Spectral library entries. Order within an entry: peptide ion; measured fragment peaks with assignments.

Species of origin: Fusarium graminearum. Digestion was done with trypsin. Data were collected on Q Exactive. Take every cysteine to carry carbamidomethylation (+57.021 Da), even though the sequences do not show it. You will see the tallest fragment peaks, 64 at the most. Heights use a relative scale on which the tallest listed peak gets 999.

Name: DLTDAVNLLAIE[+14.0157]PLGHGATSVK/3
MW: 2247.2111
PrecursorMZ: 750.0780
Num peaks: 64
178.0536 45
183.1132 70
185.1286 73 internal-LA
187.0709 49 internal-DA
187.1444 58
200.1397 144 internal-NL-28
201.1239 999 a2
210.0252 116
214.1192 75 internal-VN
217.0820 104 internal-TD
228.1347 150 internal-NL
229.1186 327 b2
255.1345 44
285.1549 75 internal-AVN
288.1194 170 internal-TDA
298.2126 75 internal-LLA
312.1550 47 b3-18
327.2040 93 internal-VNL
330.1669 82 b3
341.2186 240 internal-NLL
369.2213 55
398.2372 54
402.2359 114
403.1452 45
405.2244 47 internal-PLGH
411.1922 46
412.2540 143 internal-NLLA
427.1784 47 b4-18
445.1960 63 b4
483.7749 201 y10(2+)
498.2223 89 b5-18
513.2628 63
516.2322 122 b5
539.2869 69
546.3000 108 y11-18(2+)
562.3181 84 y6
587.2994 59
614.3201 66
647.3638 103 y13(2+)
661.3737 42
699.3831 104 y7
704.4070 62
711.3318 52 b7-18
721.3547 62
727.4100 72
756.4014 134 y8
770.3846 52
798.4233 57
820.4320 82
843.7513 47
869.4736 111
874.5377 103
912.4979 47
921.9678 50
948.5189 99 y10-18
966.5414 899 y10
969.0157 66
1008.5424 64 b10-18
1068.5656 66
1091.5945 54 y11-18
1109.5995 339 y11
1222.6727 215 y12
1293.7194 316 y13
1406.7932 128 y14
How sure: 0.90

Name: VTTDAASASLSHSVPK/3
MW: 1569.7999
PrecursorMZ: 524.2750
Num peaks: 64
110.0721 116 imm. H
120.0813 310
128.1075 425
129.1028 369 y1-18
130.0868 188 y1-17
136.0763 178
138.0921 115
141.0663 121 internal-AS-18
147.1133 267 y1
155.1183 95
157.0974 89
159.0771 334 internal-AS
173.1291 805 a2
175.1209 111
183.1132 183 b2-18
185.0930 142 internal-TT-18
187.0722 318 internal-DA
189.0874 131 internal-TD-28
201.1241 417 b2
203.1030 96 internal-TT
217.0827 492 internal-TD
225.0988 92 internal-SH
226.1554 161 y2-18
244.1663 999 y2
258.1079 109 internal-DAA
267.1493 97
270.1095 98 internal-TDA-18
284.1623 109 internal-SVP
288.1195 412 internal-TDA
289.1625 97
318.1310 158 internal-TTD
393.1883 133
401.7108 160
411.1987 124 internal-SHSV
427.7413 120 y8(2+)
430.2661 121 y4
479.2466 133
506.2744 92
506.7779 163 y10(2+)
542.2927 133 y11(2+)
567.3279 179 y5
593.3089 157
611.3156 145
636.3494 96 y6-18
637.7675 278
647.3271 127
652.3047 106
654.3585 346 y6
664.3431 132
670.3196 130
682.3517 118
741.3621 97
748.3751 251
751.3754 298
767.4438 137 y7
769.3870 170
802.4205 146
822.4142 135
854.4753 443 y8
861.4591 169
925.5156 259 y9
1012.5449 530 y10
1083.5834 211 y11
1084.6099 119
How sure: 0.99